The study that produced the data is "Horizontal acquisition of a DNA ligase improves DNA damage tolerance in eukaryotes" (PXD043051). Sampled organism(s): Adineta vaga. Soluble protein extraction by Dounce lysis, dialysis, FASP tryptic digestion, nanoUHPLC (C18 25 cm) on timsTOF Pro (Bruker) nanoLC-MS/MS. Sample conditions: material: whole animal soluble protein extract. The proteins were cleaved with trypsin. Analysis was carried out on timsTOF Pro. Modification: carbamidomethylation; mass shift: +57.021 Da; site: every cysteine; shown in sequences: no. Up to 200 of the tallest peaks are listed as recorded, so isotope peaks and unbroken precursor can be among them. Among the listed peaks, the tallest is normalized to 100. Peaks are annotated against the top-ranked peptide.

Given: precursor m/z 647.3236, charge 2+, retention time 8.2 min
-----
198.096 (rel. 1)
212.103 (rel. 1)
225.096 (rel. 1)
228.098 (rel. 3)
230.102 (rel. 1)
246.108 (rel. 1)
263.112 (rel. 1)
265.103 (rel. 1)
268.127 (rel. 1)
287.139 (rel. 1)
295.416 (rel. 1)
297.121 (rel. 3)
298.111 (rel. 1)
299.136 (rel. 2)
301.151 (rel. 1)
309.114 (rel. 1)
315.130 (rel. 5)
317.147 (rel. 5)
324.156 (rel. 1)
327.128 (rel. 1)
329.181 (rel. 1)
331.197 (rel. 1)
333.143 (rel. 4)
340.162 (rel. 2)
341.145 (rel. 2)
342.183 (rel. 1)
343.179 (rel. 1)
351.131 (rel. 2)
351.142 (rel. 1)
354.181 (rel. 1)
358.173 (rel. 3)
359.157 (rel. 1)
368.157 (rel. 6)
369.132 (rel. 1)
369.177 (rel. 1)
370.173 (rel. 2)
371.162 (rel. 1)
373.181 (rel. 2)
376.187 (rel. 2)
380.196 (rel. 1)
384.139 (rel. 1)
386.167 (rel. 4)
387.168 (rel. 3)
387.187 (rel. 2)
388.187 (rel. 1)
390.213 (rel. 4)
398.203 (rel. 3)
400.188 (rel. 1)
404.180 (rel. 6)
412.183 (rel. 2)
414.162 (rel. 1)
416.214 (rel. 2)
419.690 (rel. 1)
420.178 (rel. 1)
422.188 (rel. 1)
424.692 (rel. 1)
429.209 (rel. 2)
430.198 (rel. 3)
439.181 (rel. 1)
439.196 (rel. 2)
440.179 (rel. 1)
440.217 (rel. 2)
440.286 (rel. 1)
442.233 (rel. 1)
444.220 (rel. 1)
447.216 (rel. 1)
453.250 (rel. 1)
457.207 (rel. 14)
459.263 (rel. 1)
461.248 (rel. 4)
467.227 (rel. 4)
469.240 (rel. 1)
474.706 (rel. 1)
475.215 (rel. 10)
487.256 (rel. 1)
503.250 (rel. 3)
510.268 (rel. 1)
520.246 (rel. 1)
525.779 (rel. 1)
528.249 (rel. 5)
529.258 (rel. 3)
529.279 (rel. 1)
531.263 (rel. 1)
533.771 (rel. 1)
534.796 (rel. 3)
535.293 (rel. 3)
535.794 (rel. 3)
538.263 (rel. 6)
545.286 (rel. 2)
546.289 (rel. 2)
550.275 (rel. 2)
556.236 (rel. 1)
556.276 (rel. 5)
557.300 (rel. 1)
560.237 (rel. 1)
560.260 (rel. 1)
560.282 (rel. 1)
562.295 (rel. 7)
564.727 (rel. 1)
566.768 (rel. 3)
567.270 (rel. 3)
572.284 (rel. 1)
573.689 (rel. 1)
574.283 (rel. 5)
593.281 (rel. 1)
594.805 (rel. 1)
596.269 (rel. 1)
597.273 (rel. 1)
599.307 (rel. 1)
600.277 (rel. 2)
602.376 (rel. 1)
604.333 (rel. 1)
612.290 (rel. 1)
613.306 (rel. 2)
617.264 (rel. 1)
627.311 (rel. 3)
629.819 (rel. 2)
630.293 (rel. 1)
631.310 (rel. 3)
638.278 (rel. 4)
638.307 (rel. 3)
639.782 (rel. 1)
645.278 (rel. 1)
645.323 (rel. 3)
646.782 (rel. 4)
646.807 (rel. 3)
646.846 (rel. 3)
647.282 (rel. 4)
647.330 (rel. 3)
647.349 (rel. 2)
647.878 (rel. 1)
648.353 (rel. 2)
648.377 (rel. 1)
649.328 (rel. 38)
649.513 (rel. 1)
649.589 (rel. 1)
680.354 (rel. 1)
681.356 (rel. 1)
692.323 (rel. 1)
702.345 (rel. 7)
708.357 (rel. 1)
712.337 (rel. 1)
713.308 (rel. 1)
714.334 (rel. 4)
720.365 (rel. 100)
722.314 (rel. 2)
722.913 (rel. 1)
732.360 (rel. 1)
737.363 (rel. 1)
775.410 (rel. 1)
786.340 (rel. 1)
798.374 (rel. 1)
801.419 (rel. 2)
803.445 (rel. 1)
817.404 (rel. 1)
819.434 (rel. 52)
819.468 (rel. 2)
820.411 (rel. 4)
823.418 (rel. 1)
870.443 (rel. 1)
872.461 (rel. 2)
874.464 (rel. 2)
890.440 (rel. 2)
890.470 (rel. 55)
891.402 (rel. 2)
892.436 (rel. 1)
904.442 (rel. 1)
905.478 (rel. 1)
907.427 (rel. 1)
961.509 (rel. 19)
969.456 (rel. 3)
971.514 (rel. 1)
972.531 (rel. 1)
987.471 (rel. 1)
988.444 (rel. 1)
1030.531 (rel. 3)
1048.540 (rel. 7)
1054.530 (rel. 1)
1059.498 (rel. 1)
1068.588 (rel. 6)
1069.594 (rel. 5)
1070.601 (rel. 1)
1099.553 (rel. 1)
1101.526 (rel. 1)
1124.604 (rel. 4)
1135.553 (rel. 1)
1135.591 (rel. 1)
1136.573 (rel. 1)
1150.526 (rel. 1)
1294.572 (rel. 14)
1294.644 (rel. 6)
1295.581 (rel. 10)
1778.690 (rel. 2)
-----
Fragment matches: 390.21 [y3], 461.25 [y4], 562.30 [y5], 649.33 [y6], 720.37 [y7], 819.43 [y8], 890.47 [y9], 961.51 [y10], 1048.54 [y11], 246.11 [b3], 333.14 [b4], 404.18 [b5], 475.22 [b6], 574.28 [b7], 645.32 [b8], 732.36 [b9], 904.44 [b11], 373.18 [y3-NH3], 444.22 [y4-NH3], 631.31 [y6-H2O], 702.35 [y7-H2O], 801.42 [y8-H2O], 872.46 [y9-H2O], 1030.53 [y11-H2O], 228.10 [b3-H2O], 315.13 [b4-H2O], 386.17 [b5-H2O], 457.21 [b6-H2O], 556.28 [b7-H2O], 627.31 [b8-H2O], 714.33 [b9-H2O], 1101.53 [b13-H2O], 376.19 [a5], 546.29 [a7], 647.33 [precursor++], 317.15 [internal-SSAA], 329.18 [internal-SAAV], 388.19 [internal-TASQ]
Best hit: ASSSAAVASTASQR (very high)
Elemental formula: C50H88N18O22
Monoisotopic mass: 1292.6321 Da
Backbone bonds with an ion: 9 of 13
Measured neutral mass: 1292.633 Da
Stretches of unproven order: A1-S3, S12-R14